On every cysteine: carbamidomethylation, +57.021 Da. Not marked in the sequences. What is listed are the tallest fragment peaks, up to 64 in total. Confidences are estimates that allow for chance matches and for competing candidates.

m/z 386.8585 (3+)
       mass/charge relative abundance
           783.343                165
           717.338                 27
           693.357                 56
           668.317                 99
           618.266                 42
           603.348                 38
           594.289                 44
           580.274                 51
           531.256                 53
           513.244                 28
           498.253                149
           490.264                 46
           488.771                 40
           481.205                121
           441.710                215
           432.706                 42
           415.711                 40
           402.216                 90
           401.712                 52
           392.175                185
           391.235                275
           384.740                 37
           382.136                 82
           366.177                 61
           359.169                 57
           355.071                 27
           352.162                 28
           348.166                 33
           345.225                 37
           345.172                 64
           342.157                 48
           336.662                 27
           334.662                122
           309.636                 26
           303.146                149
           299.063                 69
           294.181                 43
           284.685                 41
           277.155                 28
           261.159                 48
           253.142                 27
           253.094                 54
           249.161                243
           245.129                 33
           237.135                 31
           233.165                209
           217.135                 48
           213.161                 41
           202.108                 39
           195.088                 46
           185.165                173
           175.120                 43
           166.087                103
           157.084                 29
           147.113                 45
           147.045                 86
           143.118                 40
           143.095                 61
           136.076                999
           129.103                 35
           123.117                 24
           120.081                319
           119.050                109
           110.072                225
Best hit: YLVDHEVHF (confidence 99%)
Chemical formula: C55H75N13O15
Calculated mass: 1157.5506 Da
Precursor mass error: +2.7 ppm
Bonds covered: 8 of 8
Fragment ions: Y immonium 136.076; F immonium 120.081; a2 249.161; H immonium 110.072; y7^2 441.710; y6^2 392.175; LV-28 internal 185.165; y6 783.343; y2 303.146; y8^2 498.253; y5^2 334.662; VDHE internal 481.205; y1 166.087; y5 668.317; y3 402.216; DHE internal 382.136; HEV internal 366.177; DH internal 253.094; y4 531.256; y7-18^2 432.706; LV internal 213.161; HEV-18 internal 348.166; VH internal 237.135; VDH internal 352.162; b2 277.155; y4-18 513.244

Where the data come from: Taxonomy: Homo sapiens. Peptide fragmentation: HCD.